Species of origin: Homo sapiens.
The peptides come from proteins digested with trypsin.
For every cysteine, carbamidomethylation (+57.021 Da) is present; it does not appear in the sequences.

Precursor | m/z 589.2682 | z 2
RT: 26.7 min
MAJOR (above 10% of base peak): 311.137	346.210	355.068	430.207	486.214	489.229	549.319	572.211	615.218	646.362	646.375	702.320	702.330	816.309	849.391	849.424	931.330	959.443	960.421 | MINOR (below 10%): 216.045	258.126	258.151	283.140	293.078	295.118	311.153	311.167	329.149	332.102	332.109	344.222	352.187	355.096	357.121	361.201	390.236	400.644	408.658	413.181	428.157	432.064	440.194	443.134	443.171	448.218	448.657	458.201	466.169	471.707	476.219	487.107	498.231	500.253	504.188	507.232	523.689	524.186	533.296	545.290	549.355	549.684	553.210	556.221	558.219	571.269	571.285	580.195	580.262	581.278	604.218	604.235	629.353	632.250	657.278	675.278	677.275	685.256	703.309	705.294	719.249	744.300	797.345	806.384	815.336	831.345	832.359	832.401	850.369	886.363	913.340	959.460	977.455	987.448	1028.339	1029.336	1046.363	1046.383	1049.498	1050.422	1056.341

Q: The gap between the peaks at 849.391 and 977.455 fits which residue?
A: For a gap of 128.064, the match is glutamine (Q), with residue mass 128.059.

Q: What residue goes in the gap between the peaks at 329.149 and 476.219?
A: Difference 147.070, in line with phenylalanine (F) (residue mass 147.068).

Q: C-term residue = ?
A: Lysine, K.

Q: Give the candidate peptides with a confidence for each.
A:
#1 EAQFLY[Phospho]AQK - confident, 99%

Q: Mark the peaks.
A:
295.118 y4^2
311.137 b3-H2O
329.149 b3
346.210 y3
428.157 int. LY[Phospho]A
443.134 int. Y[Phospho]AQ
448.218 a4
458.201 b4-H2O
476.219 b4
489.229 y7^2
504.188 int. FLY[Phospho]
556.221 int. LY[Phospho]AQ
571.285 b5-H2O
572.211 y4-NH3
580.262 precursor-H2O^2
632.250 int. QFLY[Phospho]
702.320 y5
832.359 y6-NH3
849.391 y6
960.421 y7-NH3
977.455 y7